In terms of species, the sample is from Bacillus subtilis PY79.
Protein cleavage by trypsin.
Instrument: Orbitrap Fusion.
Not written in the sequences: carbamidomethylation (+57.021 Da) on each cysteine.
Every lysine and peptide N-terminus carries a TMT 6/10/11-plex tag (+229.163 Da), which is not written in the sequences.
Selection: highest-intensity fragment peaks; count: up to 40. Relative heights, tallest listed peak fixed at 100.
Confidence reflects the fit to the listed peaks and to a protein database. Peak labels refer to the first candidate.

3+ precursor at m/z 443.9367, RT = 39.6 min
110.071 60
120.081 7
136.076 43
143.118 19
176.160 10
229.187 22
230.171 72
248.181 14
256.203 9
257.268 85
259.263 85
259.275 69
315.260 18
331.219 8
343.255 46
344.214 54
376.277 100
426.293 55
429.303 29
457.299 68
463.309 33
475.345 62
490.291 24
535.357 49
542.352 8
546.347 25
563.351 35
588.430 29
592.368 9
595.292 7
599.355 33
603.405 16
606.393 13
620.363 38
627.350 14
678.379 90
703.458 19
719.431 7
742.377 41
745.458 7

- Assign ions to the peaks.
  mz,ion
376.28,y1
678.38,b4-CH4SO
230.17,intact tag
475.35,y2
110.07,immonium H
426.29,b2-CH4SO
343.26,b1
742.38,b4
563.35,b3-CH4SO
599.36,a3
588.43,y3
490.29,b2
703.46,y4
315.26,a1
627.35,b3

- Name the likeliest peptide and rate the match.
  LM[Oxidation]HDLVK
Confidence: 0.99
Also possible: none

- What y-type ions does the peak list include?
  y1, y2, y3 and y4.

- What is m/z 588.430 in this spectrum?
  The identity of the m/z 588.430 peak is y3: the last 3 residues (LVK), charge 1+.

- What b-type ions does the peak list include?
  b1, b2, b3 and b4.